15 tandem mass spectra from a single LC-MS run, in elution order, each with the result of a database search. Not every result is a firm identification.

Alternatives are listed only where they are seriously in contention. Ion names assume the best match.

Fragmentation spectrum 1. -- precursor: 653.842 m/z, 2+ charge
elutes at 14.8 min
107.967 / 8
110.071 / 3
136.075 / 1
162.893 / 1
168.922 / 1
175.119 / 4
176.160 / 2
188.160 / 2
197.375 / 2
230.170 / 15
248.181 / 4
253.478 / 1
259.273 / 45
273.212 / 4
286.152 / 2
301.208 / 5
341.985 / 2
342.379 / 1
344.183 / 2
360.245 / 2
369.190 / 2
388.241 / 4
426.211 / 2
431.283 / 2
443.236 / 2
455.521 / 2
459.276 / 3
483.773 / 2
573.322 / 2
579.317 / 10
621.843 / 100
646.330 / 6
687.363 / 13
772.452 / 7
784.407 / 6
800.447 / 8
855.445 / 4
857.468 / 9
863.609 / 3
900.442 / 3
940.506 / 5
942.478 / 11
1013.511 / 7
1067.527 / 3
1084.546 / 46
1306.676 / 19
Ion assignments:
175.119: y1 +R
301.208: b1 +(+229.16)-A
388.241: b2 +S
459.276: b3 +A
573.322: b5 +GG
687.363: b7 +GG
800.447: b8 +I
857.468: b9 +G
286.152: y2-NH3
443.236: y4-CH4SO
784.407: y9-CH4SO
855.445: y10-CH4SO
942.478: y11-CH4SO
940.506: b10-CH4SO
273.212: a1
360.245: a2
431.283: a3
772.452: a8
621.843: prec-CH4SO++
1306.676: prec
230.170: whole tag
First choice: (+229.16)-ASAGGGGIGM(+15.99)QR
Assignment confidence: 99%
Runners-up: none

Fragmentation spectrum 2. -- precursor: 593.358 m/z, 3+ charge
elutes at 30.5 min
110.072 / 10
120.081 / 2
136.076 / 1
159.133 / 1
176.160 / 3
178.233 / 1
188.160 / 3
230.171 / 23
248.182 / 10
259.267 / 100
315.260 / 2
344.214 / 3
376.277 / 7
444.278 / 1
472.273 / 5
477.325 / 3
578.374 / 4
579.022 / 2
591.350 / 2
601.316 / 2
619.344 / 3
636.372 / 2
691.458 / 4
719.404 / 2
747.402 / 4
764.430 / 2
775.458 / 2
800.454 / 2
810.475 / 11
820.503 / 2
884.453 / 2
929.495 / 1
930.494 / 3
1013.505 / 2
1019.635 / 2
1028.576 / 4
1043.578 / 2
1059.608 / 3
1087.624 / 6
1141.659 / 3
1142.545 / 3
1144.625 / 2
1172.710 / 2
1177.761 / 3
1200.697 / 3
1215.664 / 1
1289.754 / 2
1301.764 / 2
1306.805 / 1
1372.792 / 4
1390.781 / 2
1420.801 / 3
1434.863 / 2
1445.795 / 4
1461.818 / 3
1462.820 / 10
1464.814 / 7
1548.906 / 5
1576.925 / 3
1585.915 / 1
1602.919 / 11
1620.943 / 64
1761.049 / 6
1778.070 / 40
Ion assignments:
376.277: y1 +K(+229.16)
477.325: y2 +T
578.374: y3 +T
691.458: y4 +L
820.503: y5 +E
1177.761: y6 +K(+229.16)
1306.805: y7 +E
1434.863: y8 +Q
344.214: b1 +(+229.16)-N
472.273: b2 +Q
601.316: b3 +E
1087.624: b5 +K(+229.16)E
1200.697: b6 +L
1301.764: b7 +T
444.278: a2
1172.710: a6
1778.070: prec
230.171: whole tag
First choice: (+229.16)-NQEK(+229.16)ELTTK(+229.16)
Assignment confidence: 90%
Runners-up: none

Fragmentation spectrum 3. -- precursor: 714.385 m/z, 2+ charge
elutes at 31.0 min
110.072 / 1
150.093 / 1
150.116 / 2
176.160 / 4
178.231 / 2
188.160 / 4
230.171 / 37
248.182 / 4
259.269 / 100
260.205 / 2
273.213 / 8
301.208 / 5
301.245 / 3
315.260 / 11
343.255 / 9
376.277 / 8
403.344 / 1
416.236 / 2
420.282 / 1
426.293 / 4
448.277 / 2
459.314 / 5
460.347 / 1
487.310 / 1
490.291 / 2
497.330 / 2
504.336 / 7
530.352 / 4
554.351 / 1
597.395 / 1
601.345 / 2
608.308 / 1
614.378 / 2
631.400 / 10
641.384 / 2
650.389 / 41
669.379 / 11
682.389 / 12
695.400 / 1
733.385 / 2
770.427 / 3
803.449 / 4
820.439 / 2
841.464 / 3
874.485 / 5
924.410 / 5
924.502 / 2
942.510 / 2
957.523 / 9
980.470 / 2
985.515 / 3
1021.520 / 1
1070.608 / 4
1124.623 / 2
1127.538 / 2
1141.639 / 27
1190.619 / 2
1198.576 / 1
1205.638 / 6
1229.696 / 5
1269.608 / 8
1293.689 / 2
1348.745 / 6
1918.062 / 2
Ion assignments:
376.277: y1 +K(+229.16)
695.400: y4 +TAM(+15.99)
343.255: b1 +(+229.16)-L
490.291: b2 +M(+15.99)
459.314: y2-CH4SO
530.352: y3-CH4SO
631.400: y4-CH4SO
803.449: y6-CH4SO
874.485: y7-CH4SO
1021.520: y8-CH4SO
426.293: b2-CH4SO
497.330: b3-CH4SO
554.351: b4-CH4SO
669.379: b5-CH4SO
770.427: b6-CH4SO
841.464: b7-CH4SO
315.260: a1
682.389: prec-CH4SO++
230.171: whole tag
First choice: (+229.16)-LM(+15.99)AGDTAM(+15.99)K(+229.16)
Assignment confidence: 90%
Runners-up: none
Probably mixed in: (+229.16)-AFC(+57.02)SGGDQK(+229.16) [z=2] - b2 448.277, y2 504.336, b3 608.308, y6 820.439, b7 924.410, y7 980.470, y8 1127.538

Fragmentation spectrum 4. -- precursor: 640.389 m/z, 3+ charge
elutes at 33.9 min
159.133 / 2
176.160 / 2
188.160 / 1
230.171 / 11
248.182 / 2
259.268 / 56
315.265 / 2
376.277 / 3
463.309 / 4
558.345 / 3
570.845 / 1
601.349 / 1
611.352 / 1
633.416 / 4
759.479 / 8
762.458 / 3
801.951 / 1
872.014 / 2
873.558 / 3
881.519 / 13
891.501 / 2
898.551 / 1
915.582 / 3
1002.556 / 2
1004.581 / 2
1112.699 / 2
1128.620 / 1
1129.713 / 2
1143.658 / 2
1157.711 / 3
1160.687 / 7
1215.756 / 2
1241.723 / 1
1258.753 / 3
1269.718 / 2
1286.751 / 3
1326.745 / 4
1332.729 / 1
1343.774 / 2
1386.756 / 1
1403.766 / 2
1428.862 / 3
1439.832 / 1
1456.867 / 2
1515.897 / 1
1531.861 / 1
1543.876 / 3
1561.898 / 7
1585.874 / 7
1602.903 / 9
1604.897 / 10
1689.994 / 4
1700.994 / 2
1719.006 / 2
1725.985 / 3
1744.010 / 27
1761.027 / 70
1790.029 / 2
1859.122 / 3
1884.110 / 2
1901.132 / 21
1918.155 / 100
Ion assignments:
376.277: y1 +K(+229.16)
463.309: y2 +S
633.416: y4 +GI
762.458: y5 +E
891.501: y6 +E
1004.581: y7 +L
1160.687: y8 +R
1332.729: y10 +GD
759.479: b3 +(+229.16)-K(+229.16)GD
915.582: b4 +R
1157.711: b6 +LE
1286.751: b7 +E
1343.774: b8 +G
1456.867: b9 +I
1543.876: b10 +S
1143.658: y8-NH3
898.551: b4-NH3
570.845: b6-NH3++
1269.718: b7-NH3
1326.745: b8-NH3
1439.832: b9-NH3
1129.713: a6
1258.753: a7
1428.862: a9
1515.897: a10
230.171: whole tag
First choice: (+229.16)-K(+229.16)GDRLEEGISK(+229.16)
Assignment confidence: 90%
Runners-up: none

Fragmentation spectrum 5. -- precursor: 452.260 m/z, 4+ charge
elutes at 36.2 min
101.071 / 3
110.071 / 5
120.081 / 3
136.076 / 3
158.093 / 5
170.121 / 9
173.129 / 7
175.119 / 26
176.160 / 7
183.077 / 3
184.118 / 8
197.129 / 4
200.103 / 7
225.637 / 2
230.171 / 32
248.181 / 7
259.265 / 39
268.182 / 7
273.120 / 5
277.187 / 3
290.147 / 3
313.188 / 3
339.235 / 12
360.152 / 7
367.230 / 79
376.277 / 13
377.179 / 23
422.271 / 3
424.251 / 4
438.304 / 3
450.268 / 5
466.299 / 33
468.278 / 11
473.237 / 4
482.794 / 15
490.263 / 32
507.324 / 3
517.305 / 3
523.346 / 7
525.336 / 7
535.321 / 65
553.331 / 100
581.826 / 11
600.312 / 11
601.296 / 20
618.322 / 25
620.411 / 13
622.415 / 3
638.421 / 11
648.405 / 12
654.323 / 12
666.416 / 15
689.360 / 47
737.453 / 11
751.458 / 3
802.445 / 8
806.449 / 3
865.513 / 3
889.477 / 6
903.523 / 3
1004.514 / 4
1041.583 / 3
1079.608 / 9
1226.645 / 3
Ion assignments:
376.277: y1 +K(+229.16)
523.346: y2 +F
622.415: y3 +V
751.458: y4 +E
482.794: y6++ +GR
367.230: b1 +(+229.16)-H
184.118: b1++
468.278: b2 +T
450.268: b2-H2O
225.637: b2-H2O++
339.235: a1
110.071: imm. H
120.081: imm. F
230.171: whole tag
First choice: (+229.16)-HTIM(+15.99)NGREVFK(+229.16)
Assignment confidence: 99%
Runners-up: none

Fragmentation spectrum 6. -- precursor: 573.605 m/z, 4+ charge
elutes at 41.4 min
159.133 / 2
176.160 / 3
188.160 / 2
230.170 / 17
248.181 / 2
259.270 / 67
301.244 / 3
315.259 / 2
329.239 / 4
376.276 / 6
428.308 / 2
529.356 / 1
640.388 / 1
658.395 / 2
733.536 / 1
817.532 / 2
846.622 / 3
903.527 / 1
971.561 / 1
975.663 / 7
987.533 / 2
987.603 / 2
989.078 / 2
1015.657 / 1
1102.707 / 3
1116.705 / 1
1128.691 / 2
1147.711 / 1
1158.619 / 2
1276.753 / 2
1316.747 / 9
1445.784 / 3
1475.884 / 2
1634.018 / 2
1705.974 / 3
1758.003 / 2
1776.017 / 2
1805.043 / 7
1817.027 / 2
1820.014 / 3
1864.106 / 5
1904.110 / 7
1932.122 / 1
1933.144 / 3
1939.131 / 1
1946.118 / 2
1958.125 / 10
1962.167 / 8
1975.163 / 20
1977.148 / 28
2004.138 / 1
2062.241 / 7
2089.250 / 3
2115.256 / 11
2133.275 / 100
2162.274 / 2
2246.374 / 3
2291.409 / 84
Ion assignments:
376.276: y1 +K(+229.16)
733.536: y2 +K(+229.16)
846.622: y3 +L
975.663: y4 +E
1147.711: y6 +GD
1276.753: y7 +E
1634.018: y8 +K(+229.16)
1864.106: y10 +TE
329.239: b1 +(+229.16)-V
428.308: b2 +V
529.356: b3 +T
658.395: b4 +E
1015.657: b5 +K(+229.16)
1316.747: b8 +EGD
1445.784: b9 +E
640.388: b4-H2O
301.244: a1
2291.409: prec
230.170: whole tag
First choice: (+229.16)-VVTEK(+229.16)EGDELK(+229.16)K(+229.16)
Assignment confidence: 90%
Runners-up: none

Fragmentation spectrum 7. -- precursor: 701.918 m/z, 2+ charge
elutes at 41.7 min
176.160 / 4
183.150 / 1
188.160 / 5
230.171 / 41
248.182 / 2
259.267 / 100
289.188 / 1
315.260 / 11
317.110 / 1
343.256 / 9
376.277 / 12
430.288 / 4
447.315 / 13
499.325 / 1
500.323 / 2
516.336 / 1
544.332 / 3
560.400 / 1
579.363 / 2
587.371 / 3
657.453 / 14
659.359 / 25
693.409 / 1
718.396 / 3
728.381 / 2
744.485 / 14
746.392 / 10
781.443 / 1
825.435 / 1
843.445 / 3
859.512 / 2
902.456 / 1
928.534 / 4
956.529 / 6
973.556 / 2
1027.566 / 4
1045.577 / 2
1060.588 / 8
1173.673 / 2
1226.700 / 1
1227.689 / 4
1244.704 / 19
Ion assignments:
376.277: y1 +K(+229.16)
447.315: y2 +A
560.400: y3 +I
657.453: y4 +P
744.485: y5 +S
859.512: y6 +D
973.556: y7 +N
1060.588: y8 +S
343.256: b1 +(+229.16)-I
430.288: b2 +S
544.332: b3 +N
659.359: b4 +D
746.392: b5 +S
843.445: b6 +P
956.529: b7 +I
1027.566: b8 +A
728.381: b5-H2O
825.435: b6-H2O
315.260: a1
516.336: a3
718.396: a5
928.534: a7
693.409: prec-NH3++
317.110: SND internal
230.171: whole tag
First choice: (+229.16)-ISNDSPIAK(+229.16)
Assignment confidence: 99%
Runners-up: none

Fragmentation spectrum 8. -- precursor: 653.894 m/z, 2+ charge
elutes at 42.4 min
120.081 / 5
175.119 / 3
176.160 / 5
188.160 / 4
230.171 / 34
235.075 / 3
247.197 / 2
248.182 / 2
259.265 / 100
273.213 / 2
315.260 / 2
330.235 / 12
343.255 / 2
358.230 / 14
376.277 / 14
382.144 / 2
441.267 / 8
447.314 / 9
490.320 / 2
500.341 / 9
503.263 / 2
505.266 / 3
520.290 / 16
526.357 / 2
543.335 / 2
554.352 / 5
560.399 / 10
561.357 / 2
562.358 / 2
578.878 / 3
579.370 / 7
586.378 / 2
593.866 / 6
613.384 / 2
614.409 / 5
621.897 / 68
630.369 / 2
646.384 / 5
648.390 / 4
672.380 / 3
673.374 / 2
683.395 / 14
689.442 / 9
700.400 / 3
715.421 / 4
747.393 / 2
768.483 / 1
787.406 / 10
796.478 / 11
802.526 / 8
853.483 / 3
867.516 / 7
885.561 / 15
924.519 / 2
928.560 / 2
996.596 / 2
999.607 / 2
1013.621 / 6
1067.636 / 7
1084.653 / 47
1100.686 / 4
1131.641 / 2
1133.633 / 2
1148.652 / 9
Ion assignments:
376.277: y1 +K(+229.16)
447.314: y2 +A
560.399: y3 +L
689.442: y4 +E
802.526: y5 +I
358.230: b1 +(+229.16)-Q
505.266: b2 +M(+15.99)
747.393: b4 +IE
885.561: y6-CH4SO
441.267: b2-CH4SO
554.352: b3-CH4SO
683.395: b4-CH4SO
796.478: b5-CH4SO
867.516: b6-CH4SO
330.235: a1
621.897: prec-CH4SO++
230.171: whole tag
First choice: (+229.16)-QM(+15.99)IELAK(+229.16)
Assignment confidence: 55%
Runners-up: (+229.16)-QM(+15.99)IEIAK(+229.16) - 30%
The I/L forms fit the peaks equally well.

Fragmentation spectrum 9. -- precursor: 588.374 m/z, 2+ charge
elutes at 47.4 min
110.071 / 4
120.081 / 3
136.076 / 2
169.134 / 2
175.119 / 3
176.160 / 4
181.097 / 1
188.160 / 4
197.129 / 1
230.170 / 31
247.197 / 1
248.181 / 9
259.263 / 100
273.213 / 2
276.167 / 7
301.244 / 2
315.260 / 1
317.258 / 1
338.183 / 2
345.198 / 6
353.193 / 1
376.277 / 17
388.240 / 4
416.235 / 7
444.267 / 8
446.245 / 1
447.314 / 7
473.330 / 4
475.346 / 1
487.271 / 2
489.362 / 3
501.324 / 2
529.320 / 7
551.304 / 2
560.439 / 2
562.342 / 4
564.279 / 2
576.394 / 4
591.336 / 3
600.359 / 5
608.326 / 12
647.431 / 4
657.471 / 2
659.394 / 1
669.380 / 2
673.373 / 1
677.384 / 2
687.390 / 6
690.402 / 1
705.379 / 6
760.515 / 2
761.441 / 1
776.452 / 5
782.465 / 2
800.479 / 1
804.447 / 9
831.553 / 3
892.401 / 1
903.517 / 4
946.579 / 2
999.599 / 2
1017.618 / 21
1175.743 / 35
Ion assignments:
376.277: y1 +K(+229.16)
489.362: y2 +I
576.394: y3 +S
647.431: y4 +A
760.515: y5 +L
831.553: y6 +A
345.198: b1 +(+229.16)-D
416.235: b2 +A
529.320: b3 +L
600.359: b4 +A
687.390: b5 +S
800.479: b6 +I
669.380: b5-H2O
782.465: b6-H2O
388.240: a2
501.324: a3
659.394: a5
1175.743: prec
230.170: whole tag
First choice: (+229.16)-DALASIK(+229.16)
Assignment confidence: 99%
Runners-up: none

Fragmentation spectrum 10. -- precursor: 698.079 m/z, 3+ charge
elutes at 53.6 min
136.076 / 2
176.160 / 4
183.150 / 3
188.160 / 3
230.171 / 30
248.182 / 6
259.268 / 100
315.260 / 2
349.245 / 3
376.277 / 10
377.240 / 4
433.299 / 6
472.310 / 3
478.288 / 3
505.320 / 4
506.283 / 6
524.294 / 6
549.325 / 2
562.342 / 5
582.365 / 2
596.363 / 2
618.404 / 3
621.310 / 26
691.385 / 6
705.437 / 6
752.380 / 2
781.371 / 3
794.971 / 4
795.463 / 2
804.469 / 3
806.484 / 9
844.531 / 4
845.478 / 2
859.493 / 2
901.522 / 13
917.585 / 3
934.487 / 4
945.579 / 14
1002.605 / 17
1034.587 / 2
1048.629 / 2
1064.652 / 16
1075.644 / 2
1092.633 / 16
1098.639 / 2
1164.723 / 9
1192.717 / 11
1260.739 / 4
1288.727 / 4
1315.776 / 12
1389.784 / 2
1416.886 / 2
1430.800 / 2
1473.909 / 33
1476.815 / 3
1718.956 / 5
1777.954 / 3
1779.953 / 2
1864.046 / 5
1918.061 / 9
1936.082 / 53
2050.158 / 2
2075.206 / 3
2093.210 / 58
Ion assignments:
376.277: y1 +K(+229.16)
433.299: y2 +G
562.342: y3 +E
691.385: y4 +E
804.469: y5 +L
901.522: y6 +P
844.531: b3 +(+229.16)-QK(+229.16)E
945.579: b4 +T
596.363: b6++ +FV
859.493: y11-NH3++
349.245: b2-H2O++
917.585: a4
230.171: whole tag
First choice: (+229.16)-QK(+229.16)ETFVPLEEGK(+229.16)
Assignment confidence: 90%
Runners-up: none

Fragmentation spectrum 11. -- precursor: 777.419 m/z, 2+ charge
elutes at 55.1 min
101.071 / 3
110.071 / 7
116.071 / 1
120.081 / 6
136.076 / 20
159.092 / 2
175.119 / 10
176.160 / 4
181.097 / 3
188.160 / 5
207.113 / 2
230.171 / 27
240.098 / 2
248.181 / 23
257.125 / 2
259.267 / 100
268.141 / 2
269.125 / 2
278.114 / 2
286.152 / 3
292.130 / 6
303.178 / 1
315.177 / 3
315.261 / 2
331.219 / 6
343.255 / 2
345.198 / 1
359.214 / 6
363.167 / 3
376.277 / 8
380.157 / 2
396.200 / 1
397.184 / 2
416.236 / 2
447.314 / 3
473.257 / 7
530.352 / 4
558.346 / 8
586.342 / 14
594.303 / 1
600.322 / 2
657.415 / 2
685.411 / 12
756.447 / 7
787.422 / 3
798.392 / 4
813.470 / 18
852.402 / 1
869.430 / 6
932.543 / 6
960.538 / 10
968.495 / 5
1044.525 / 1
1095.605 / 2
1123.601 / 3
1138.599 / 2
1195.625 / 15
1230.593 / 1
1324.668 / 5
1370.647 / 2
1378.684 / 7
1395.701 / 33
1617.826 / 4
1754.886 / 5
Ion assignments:
175.119: y1 +R
303.178: y2 +Q
594.303: y4 +YQ
798.392: y6 +GF
869.430: y7 +A
968.495: y8 +V
1138.599: y10 +GL
1195.625: y11 +G
359.214: b1 +(+229.16)-E
416.236: b2 +G
473.257: b3 +G
586.342: b4 +L
685.411: b5 +V
756.447: b6 +A
813.470: b7 +G
960.538: b8 +F
1123.601: b9 +Y
286.152: y2-NH3
852.402: y7-NH3
331.219: a1
558.346: a4
657.415: a5
932.543: a8
1095.605: a9
101.071: imm. Q
120.081: imm. F
136.076: imm. Y
230.171: whole tag
First choice: (+229.16)-EGGLVAGFYQQR
Assignment confidence: 99%
Runners-up: none

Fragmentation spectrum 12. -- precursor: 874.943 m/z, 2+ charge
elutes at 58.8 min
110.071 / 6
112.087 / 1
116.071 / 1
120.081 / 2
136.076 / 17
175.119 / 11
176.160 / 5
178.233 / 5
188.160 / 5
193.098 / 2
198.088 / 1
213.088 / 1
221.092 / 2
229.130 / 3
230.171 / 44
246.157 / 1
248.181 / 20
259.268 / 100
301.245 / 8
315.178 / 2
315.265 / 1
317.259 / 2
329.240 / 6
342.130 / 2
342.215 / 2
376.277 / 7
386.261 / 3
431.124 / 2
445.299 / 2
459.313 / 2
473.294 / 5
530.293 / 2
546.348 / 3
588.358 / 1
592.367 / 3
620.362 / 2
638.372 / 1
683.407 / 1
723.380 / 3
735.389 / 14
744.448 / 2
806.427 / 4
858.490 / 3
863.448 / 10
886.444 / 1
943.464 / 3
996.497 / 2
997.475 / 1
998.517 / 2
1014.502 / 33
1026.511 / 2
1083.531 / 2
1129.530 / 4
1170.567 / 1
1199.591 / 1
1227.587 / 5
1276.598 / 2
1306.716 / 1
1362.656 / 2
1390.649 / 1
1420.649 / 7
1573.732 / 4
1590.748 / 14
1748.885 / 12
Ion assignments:
175.119: y1 +R
246.157: y2 +A
723.380: y7
886.444: y8 +Y
943.464: y9 +G
1014.502: y10 +A
1129.530: y11 +D
1276.598: y12 +F
1420.649: y14 +GS
329.240: b1 +(+229.16)-V
386.261: b2 +G
473.294: b3 +S
620.362: b4 +F
735.389: b5 +D
806.427: b6 +A
863.448: b7 +G
1026.511: b8 +Y
1083.531: b9 +G
1170.567: b10 +S
1227.587: b11 +G
1390.649: b12 +Y
229.130: y2-NH3
342.215: y3-NH3
996.497: y10-H2O
997.475: y10-NH3
301.245: a1
445.299: a3
592.367: a4
998.517: a8
1199.591: a11
1362.656: a12
1748.885: prec
112.087: imm. R-NH3
120.081: imm. F
136.076: imm. Y
230.171: whole tag
First choice: (+229.16)-VGSFDAGYGSGYLAR
Assignment confidence: 99%
Runners-up: none

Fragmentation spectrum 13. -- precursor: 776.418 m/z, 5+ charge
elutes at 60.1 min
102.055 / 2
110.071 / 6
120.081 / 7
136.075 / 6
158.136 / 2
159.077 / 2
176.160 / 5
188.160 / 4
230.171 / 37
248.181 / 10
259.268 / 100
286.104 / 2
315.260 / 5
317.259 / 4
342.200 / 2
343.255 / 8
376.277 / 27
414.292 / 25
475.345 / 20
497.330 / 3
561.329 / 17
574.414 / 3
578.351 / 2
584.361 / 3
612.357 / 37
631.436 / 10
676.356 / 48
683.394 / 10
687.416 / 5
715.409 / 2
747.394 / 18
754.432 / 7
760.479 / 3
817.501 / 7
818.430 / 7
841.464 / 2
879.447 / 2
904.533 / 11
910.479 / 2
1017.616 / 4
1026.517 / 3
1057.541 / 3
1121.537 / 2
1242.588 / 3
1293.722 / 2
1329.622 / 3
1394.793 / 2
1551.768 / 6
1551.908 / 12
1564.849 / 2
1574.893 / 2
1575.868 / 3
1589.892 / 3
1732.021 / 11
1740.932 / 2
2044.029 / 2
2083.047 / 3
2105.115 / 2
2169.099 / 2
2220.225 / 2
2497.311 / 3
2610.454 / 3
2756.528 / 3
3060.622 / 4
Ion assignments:
376.277: y1 +K(+229.16)
475.345: y2 +V
574.414: y3 +V
631.436: y4 +G
760.479: y5 +E
817.501: y6 +G
904.533: y7 +S
1017.616: y8 +L
1732.021: y12
2610.454: y17
3060.622: y21
343.255: b1 +(+229.16)-L
414.292: b2 +A
561.329: b3 +M(+15.99)
676.356: b4 +D
747.394: b5 +A
818.430: b6 +A
1121.537: b9 +SSE
497.330: b3-CH4SO
612.357: b4-CH4SO
683.394: b5-CH4SO
754.432: b6-CH4SO
841.464: b7-CH4SO
1057.541: b9-CH4SO
2083.047: b15-CH4SO
2497.311: b17-CH4SO
315.260: a1
159.077: AS internal
578.351: GK(+229.16)Y internal
715.409: GK(+229.16)YH internal
102.055: imm. E
110.071: imm. H
120.081: imm. F
136.075: imm. Y
230.171: whole tag
First choice: (+229.16)-LAM(+15.99)DAASSEFYNK(+229.16)EDGK(+229.16)YHLSGEGVVK(+229.16)
Assignment confidence: 99%
Runners-up: none

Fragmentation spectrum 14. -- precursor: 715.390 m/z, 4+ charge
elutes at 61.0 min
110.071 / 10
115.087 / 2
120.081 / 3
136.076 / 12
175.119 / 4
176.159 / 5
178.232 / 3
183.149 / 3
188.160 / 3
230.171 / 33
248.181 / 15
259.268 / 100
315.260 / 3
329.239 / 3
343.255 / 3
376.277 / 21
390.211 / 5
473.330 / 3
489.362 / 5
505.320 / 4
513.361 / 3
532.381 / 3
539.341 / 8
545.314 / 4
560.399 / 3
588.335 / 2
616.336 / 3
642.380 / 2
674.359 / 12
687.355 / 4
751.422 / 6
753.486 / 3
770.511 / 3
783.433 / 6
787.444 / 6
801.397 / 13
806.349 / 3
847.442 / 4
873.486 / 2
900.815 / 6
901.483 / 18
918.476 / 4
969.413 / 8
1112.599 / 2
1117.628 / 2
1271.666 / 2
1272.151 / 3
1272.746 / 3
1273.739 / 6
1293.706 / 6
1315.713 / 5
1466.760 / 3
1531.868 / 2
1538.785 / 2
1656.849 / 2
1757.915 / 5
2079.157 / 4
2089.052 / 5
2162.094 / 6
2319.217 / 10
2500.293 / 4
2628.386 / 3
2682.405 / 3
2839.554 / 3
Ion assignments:
376.277: y1 +K(+229.16)
539.341: y2 +Y
751.422: y4 +PD
1293.706: y9
1656.849: y12 +AYE
2089.052: y16
343.255: b1 +(+229.16)-L
513.361: b3 +GI
770.511: b5 +TR
783.433: b12++
753.486: b5-NH3
315.260: a1
136.076: imm. Y
230.171: whole tag
First choice: (+229.16)-LGITRPAYTAYELGSREPDYK(+229.16)
Assignment confidence: 99%
Runners-up: none

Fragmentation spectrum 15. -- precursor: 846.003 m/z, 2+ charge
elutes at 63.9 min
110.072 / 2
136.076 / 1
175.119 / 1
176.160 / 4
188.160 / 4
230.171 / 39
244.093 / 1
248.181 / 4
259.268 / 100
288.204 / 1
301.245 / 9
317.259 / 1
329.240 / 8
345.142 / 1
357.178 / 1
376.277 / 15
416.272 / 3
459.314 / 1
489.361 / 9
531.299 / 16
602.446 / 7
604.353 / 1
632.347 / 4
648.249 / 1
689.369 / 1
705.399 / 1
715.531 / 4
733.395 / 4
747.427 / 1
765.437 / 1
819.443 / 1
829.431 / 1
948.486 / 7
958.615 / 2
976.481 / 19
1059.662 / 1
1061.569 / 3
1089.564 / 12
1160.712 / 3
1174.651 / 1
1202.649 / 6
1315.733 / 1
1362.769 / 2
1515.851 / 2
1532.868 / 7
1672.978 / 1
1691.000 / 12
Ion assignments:
376.277: y1 +K(+229.16)
489.361: y2 +L
602.446: y3 +L
715.531: y4 +L
958.615: y6 +NE
1059.662: y7 +T
1160.712: y8 +T
1362.769: y10 +SD
329.240: b1 +(+229.16)-V
416.272: b2 +S
531.299: b3 +D
632.347: b4 +T
733.395: b5 +T
976.481: b7 +NE
1089.564: b8 +L
1202.649: b9 +L
1315.733: b10 +L
829.431: b6-H2O
301.245: a1
604.353: a4
705.399: a5
948.486: a7
1061.569: a8
1174.651: a9
1691.000: prec
345.142: TNE internal
357.178: NEL internal
230.171: whole tag
First choice: (+229.16)-VSDTTNELLLK(+229.16)
Assignment confidence: 99%
Runners-up: none

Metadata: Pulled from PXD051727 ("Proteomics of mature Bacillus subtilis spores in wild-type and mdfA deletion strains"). Source organism: Bacillus subtilis PY79. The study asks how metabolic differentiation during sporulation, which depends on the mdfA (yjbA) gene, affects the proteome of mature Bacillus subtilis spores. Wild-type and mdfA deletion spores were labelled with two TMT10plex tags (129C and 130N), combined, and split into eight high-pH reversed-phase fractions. Proteolysis: trypsin. Data acquired on Orbitrap Fusion.